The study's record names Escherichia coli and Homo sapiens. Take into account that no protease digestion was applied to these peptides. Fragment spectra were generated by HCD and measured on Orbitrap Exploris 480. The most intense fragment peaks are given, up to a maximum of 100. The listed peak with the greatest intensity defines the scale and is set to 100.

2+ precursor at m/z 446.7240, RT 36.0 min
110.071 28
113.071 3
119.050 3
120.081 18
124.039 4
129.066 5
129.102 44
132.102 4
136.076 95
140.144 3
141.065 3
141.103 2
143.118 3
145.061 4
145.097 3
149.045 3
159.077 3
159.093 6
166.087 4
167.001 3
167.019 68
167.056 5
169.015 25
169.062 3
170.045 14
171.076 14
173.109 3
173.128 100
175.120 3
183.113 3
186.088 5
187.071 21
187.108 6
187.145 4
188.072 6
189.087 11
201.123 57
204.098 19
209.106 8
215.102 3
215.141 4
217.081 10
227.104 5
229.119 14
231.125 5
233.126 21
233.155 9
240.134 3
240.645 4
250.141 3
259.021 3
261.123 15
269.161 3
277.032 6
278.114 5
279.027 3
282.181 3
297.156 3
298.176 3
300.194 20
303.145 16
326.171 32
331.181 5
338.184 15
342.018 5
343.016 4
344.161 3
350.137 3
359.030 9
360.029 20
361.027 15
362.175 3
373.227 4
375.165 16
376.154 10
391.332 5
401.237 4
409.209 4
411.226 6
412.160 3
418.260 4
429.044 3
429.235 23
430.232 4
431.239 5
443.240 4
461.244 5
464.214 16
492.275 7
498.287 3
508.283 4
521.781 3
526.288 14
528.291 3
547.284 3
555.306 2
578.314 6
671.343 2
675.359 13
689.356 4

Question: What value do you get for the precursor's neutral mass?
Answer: Neutral mass: 891.433 Da; formula: (m/z − 1.00728) × 2.

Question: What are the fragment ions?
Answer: 136.08 is imm Y, 173.13 is a2+, 183.11 is b2-H2O+, 186.09 is y2-H2O+, 187.07 is y2-NH3+, 188.07 is y2-NH3+ isotope, 201.12 is b2+, 204.10 is y2+, 282.18 is b3-H2O+, 300.19 is b3+, 326.17 is VEP internal, 350.14 is y3-NH3+, 375.17 is PYN internal, 401.24 is a4+, 411.23 is b4-H2O+, 429.24 is b4+, 464.21 is y4+, 526.29 is b5+, 671.34 is b6-H2O+, 689.36 is b6+

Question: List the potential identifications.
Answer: TVVEPYNA
Match probability: 95%